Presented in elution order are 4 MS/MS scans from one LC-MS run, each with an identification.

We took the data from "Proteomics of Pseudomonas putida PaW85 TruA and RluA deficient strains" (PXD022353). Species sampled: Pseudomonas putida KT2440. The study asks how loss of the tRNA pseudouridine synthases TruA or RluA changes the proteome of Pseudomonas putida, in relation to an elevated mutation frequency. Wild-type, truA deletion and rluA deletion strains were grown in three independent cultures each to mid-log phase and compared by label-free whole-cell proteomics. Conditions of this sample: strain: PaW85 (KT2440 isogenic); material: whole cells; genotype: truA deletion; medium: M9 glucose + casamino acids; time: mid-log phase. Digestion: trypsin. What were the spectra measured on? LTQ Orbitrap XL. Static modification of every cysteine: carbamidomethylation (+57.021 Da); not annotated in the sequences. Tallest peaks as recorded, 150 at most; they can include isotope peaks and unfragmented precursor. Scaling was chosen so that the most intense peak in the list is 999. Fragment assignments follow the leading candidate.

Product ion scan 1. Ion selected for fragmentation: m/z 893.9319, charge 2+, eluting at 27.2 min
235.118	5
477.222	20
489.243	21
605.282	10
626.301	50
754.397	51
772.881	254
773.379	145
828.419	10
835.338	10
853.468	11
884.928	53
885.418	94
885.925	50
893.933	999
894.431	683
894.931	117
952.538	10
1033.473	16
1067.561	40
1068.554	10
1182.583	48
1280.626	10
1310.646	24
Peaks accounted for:
489.243	y4
626.301	y5
754.397	y6
853.468	y7
952.538	y8
1067.561	y9
1182.583	y10
1310.646	y11
772.881	y13^2
477.222	b5
605.282	b6
835.338	b8
1033.473	b10
1280.626	b12-H2O
884.928	precursor-H2O^2
885.418	precursor-NH3^2
893.933	precursor^2
235.118	internal PH
773.379	y13^2 iso1
885.925	precursor-NH3^2 iso1
894.431	precursor^2 iso1
894.931	precursor^2 iso2
Peptide call: GGQPHQDDVVKHGQER - 99%
Theoretical neutral mass: 1785.8507 Da; Explained intensity: 99%; Bonds covered: 9 of 15; Precursor neutral mass: 1785.849 Da; Residues the ladder does not order: G1-Q3, P4-H5, G13-R16

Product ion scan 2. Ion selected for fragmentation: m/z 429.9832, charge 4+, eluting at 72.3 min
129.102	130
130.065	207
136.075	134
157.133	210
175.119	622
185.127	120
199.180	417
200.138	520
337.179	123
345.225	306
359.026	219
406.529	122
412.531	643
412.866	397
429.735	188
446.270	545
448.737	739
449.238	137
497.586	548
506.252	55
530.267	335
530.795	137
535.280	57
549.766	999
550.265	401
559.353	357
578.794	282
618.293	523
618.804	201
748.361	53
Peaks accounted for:
175.119	y1
448.737	y8^2
506.252	y9^2
549.766	y10^2
618.293	y11^2
412.531	y11^3
497.586	y14^3
535.280	y15^3
199.180	a2
157.133	internal LA-CO
185.127	internal LA
412.866	y11^3 iso1
449.238	y8^2 iso1
550.265	y10^2 iso1
Peptide call: LLAALHSDAPQGPRDR - 90%
Theoretical neutral mass: 1715.9067 Da; Explained intensity: 60%; Bonds covered: 7 of 15; Precursor neutral mass: 1715.904 Da; Residues the ladder does not order: A3-L5, A9-D15

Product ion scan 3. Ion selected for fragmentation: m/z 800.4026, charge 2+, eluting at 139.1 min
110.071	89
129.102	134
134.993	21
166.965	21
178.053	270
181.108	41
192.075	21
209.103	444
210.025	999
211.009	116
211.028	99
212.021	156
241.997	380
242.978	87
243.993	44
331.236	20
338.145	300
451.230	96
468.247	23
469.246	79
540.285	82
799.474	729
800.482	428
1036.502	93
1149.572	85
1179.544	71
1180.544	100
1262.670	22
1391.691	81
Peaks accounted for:
1036.502	y10
1149.572	y11
1262.670	y12
1391.691	y13
209.103	b2
338.145	b3
451.230	b4
129.102	y1-H2O
181.108	a2
110.071	immonium H
Peptide call: AHELIDISDGAVTMK - 90%
Theoretical neutral mass: 1598.7974 Da; Explained intensity: 27%; Bonds covered: 4 of 14; Precursor neutral mass: 1598.791 Da; Residues the ladder does not order: A1-H2, D6-K15

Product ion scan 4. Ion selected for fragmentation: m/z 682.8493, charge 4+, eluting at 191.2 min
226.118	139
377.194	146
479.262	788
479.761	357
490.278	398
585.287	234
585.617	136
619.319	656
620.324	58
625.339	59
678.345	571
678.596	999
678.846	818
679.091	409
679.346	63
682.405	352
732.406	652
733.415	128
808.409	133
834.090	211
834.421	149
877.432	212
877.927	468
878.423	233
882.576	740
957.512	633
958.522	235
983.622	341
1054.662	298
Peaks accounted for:
377.194	y3
490.278	y4
619.319	y5
732.406	y6
957.512	y8
479.262	y8^2
808.409	b21^3
585.287	y10-NH3^2
877.432	b15-H2O^2
877.927	b15-NH3^2
678.345	precursor-H2O^4
678.596	precursor-NH3^4
226.118	internal PQ
479.761	y8^2 iso1
620.324	y5 iso1
678.846	precursor-NH3^4 iso1
679.091	precursor-NH3^4 iso2
679.346	precursor-NH3^4 iso3
733.415	y6 iso1
878.423	b15-NH3^2 iso1
958.522	y8 iso1
Peptide call: QTCDEVLRELGIKNDPQLELAMR - 90%
Theoretical neutral mass: 2727.3684 Da; Explained intensity: 78%; Bonds covered: 6 of 22; Precursor neutral mass: 2727.368 Da; Residues the ladder does not order: Q1-D15, P16-Q17, M22-R23